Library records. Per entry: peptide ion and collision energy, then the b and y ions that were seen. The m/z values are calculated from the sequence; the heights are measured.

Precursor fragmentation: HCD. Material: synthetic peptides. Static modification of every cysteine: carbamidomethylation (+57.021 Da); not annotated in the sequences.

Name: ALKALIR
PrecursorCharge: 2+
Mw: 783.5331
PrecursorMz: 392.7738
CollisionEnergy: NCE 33
mz: [175.119,185.128,288.203,300.713,313.223,357.255,384.261,401.287,472.324,600.419,713.503]
intensity: [28.0,8.0,11.0,13.0,2.0,5.0,4.0,13.0,100.0,51.0,3.0]
assignment: ["y1+","b2+","y2+","y5++","b3+","y6++","b4+","y3+","y4+","y5+","y6+"]

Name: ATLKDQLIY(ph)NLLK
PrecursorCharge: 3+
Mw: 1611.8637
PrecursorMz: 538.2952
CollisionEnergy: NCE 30
mz: [147.113,173.092,260.197,329.182,422.222,657.357,664.355,720.897,730.354,770.441,771.421,843.438,956.522,1199.607]
intensity: [16.0,22.0,7.0,5.0,19.0,42.0,35.0,39.0,100.0,29.0,27.0,61.0,7.0,20.0]
assignment: ["y1+","b2+","y2+","b6++","y6++","b6+","y10++","y11++","y5+","b7+","y12++","y6+","y7+","y9+"]

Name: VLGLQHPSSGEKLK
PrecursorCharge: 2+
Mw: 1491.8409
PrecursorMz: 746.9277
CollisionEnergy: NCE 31
mz: [147.113,213.160,260.197,270.181,383.265,388.292,491.769,511.324,555.799,574.356,612.341,617.333,640.852,648.383,661.388,673.875,697.394,745.436,748.420,832.468,845.473,919.500,976.521,982.532,1105.564,1110.590,1223.674,1233.659,1280.696,1346.743]
intensity: [11.0,14.0,17.0,29.0,7.0,9.0,7.0,11.0,4.0,3.0,6.0,5.0,44.0,43.0,4.0,23.0,20.0,1.0,11.0,2.0,100.0,1.0,1.0,32.0,13.0,10.0,1.0,11.0,11.0,2.0]
assignment: ["y1+","b2+","y2+","b3+","b4+","y3+","y9++","b5+","y10++","y5+","y11++","b12++","y12++","b6+","y6+","b13++","y13++","b7+","y7+","b8+","y8+","b9+","b10+","y9+","b11+","y10+","y11+","b12+","y12+","b13+"]

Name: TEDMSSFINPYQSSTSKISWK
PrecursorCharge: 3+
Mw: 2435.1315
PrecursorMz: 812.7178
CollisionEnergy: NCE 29
mz: [147.113,231.098,333.192,346.124,420.224,533.308,564.197,657.838,706.364,763.386,819.928,849.483,893.462,936.515,936.978,980.494,1023.547,1046.014,1103.528,1151.605,1314.669,1411.722,1525.765,1638.849]
intensity: [15.8,61.4,10.5,100.0,24.6,12.3,5.3,7.0,64.9,49.1,14.0,7.0,17.5,21.1,29.8,35.1,35.1,8.8,36.8,17.5,12.3,45.6,21.1,7.0]
assignment: ["y1+","b2+","y2+","b3+","y3+","y4+","b5+","y11++","y12++","y13++","y14++","y7+","y15++","y8+","y16++","y17++","y9+","y18++","y19++","y10+","y11+","y12+","y13+","y14+"]

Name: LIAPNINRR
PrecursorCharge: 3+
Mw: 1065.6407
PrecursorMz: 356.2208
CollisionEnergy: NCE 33
mz: [175.119,227.175,279.677,331.220,336.699,385.225,420.744,445.263,477.286,558.347,672.390,769.443]
intensity: [18.0,7.0,2.0,2.0,4.0,73.0,100.0,2.0,30.0,2.0,6.0,5.0]
assignment: ["y1+","b2+","y4++","y2+","y5++","y6++","y7++","y3+","y8++","y4+","y5+","y6+"]

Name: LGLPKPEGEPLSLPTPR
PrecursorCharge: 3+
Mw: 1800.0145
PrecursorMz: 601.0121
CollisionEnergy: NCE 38
mz: [171.113,175.119,235.640,272.172,284.197,373.219,440.766,470.272,509.345,509.782,583.356,646.846,670.388,710.893,783.472,792.461,880.525,921.504,1066.589,1195.632,1292.684]
intensity: [14.0,9.0,11.0,18.0,7.0,6.0,2.0,100.0,1.0,2.0,19.0,2.0,93.0,2.0,20.0,3.0,28.0,31.0,4.0,2.0,11.0]
assignment: ["b2+","y1+","y4++","y2+","b3+","y3+","y8++","y4+","b5+","b10++","y5+","y12++","y6+","y13++","y7+","b8+","y8+","b9+","y10+","y11+","y12+"]

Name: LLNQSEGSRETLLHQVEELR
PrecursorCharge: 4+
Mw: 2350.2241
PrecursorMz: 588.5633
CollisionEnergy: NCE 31
mz: [175.119,227.175,288.203,341.218,387.211,417.246,455.741,456.249,512.283,546.288,556.309,599.315,608.302,619.349,628.325,645.357,671.012,685.352,709.026,746.721,773.415,833.947,898.469,910.474,941.984,1006.014,1023.558,1215.596,1328.680]
intensity: [6.0,52.0,24.0,3.0,1.0,4.0,20.0,11.0,5.0,10.0,6.0,5.0,2.0,3.0,19.0,20.0,17.0,3.0,100.0,26.0,26.0,7.0,6.0,13.0,26.0,3.0,3.0,10.0,1.0]
assignment: ["y1+","b2+","y2+","b3+","y6++","y3+","y7++","y11+++","y8++","y4+","b5+","y15+++","b11++","y10++","y16+++","y5+","y17+++","b6+","y18+++","y19+++","y6+","y14++","y15++","y7+","y16++","y17++","y8+","b11+","b12+"]

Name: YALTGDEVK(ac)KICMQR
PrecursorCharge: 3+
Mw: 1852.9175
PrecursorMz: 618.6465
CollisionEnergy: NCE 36
mz: [175.119,235.108,303.178,348.192,418.217,434.218,503.270,552.804,594.249,617.326,674.839,703.350,707.333,753.874,810.416,835.428,845.934,1005.533,1104.602,1233.644,1348.671,1405.693,1506.740]
intensity: [22.0,75.0,11.0,5.0,5.0,17.0,27.0,17.0,73.0,16.0,9.0,46.0,83.0,67.0,30.0,100.0,13.0,90.0,28.0,9.0,4.0,11.0,5.0]
assignment: ["y1+","b2+","y2+","b3+","y6++","y3+","y7++","y8++","y4+","y9++","y10++","y11++","y5+","y12++","y13++","y6+","y14++","y7+","y8+","y9+","y10+","y11+","y12+"]

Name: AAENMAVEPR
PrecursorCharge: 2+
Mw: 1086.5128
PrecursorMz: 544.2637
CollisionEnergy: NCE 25
mz: [143.081,175.119,272.124,272.172,386.167,401.214,408.705,473.227,500.283,508.745,517.208,571.320,588.245,687.313,702.360,816.403,945.446,1016.483]
intensity: [28.0,6.0,15.0,47.0,13.0,51.0,2.0,12.0,47.0,3.0,20.0,100.0,8.0,7.0,30.0,46.0,24.0,2.0]
assignment: ["b2+","y1+","b3+","y2+","b4+","y3+","y7++","y8++","y4+","y9++","b5+","y5+","b6+","b7+","y6+","y7+","y8+","y9+"]

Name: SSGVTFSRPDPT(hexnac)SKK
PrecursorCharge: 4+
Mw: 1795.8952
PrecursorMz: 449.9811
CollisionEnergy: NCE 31
mz: [147.113,175.071,232.093,275.208,331.161,362.240,382.213,609.820,683.354,733.878,763.420]
intensity: [53.0,100.0,45.0,23.0,6.0,22.0,31.0,21.0,19.0,42.0,7.0]
assignment: ["y1+","b2+","b3+","y2+","b4+","y3+","y5++","y9++","y10++","y11++","y5+"]

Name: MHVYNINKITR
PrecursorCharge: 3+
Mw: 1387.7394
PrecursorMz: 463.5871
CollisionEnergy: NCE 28
mz: [175.119,259.176,269.107,276.167,316.198,323.144,368.175,372.740,389.251,429.761,511.293,517.346,531.238,557.297,560.827,629.357,631.389,645.281,744.473,758.365,858.516,872.408,1021.579]
intensity: [7.0,4.0,69.0,17.0,9.0,5.0,19.0,5.0,40.0,14.0,37.0,26.0,7.0,2.0,100.0,46.0,38.0,31.0,11.0,13.0,15.0,2.0,16.0]
assignment: ["y1+","y4++","b2+","y2+","y5++","b5++","b3+","y6++","y3+","y7++","y8++","y4+","b4+","b9++","y9++","y10++","y5+","b5+","y6+","b6+","y7+","b7+","y8+"]

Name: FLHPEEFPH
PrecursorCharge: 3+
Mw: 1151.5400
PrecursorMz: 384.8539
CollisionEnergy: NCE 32
mz: [156.077,253.130,378.172,398.219,400.198,446.701,529.241,624.314,658.283,753.357,755.336]
intensity: [56.0,100.0,10.0,17.0,9.0,6.0,5.0,3.0,7.0,8.0,43.0]
assignment: ["y1+","y2+","y6++","b3+","y3+","y7++","y4+","b5+","y5+","b6+","y6+"]

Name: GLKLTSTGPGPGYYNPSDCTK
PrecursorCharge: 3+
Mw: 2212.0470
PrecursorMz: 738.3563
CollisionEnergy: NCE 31
mz: [147.113,171.113,248.160,299.208,351.213,354.155,408.191,412.292,513.340,523.218,533.798,610.250,651.277,707.303,728.314,756.825,758.441,807.349,821.346,912.515,983.454,984.409,1066.589,1147.472,1204.494,1229.652,1301.547,1358.568]
intensity: [6.0,4.0,4.0,4.0,2.0,9.0,19.0,5.0,8.0,11.0,3.0,15.0,15.0,100.0,11.0,3.0,9.0,3.0,36.0,11.0,2.0,29.0,8.0,8.0,8.0,4.0,13.0,7.0]
assignment: ["y1+","b2+","y2+","b3+","b7++","y6++","y3+","b4+","b5+","y4+","b12++","y5+","y11++","y6+","y13++","y14++","b8+","y15++","y7+","b10+","b19++","y8+","b12+","y9+","y10+","b13+","y11+","y12+"]

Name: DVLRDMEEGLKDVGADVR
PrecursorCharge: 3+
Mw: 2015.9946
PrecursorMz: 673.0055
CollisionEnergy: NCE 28
mz: [175.119,215.103,274.187,389.214,430.235,460.251,484.288,486.777,515.288,517.273,523.235,579.809,599.315,616.341,701.338,709.851,730.355,731.368,750.872,779.383,814.901,872.415,901.957,988.440,1045.462,1158.546,1286.641]
intensity: [3.0,3.0,100.0,1.0,8.0,2.0,1.0,1.0,9.0,13.0,2.0,8.0,2.0,11.0,24.0,3.0,2.0,26.0,11.0,2.0,3.0,86.0,1.0,9.0,10.0,22.0,1.0]
assignment: ["y1+","b2+","y2+","y3+","y8++","y4+","b4+","y9++","y10++","y5+","b9++","y11++","b5+","y6+","b12++","y13++","b6+","y7+","b13++","b14++","b15++","b16++","y16++","b8+","b9+","b10+","b11+"]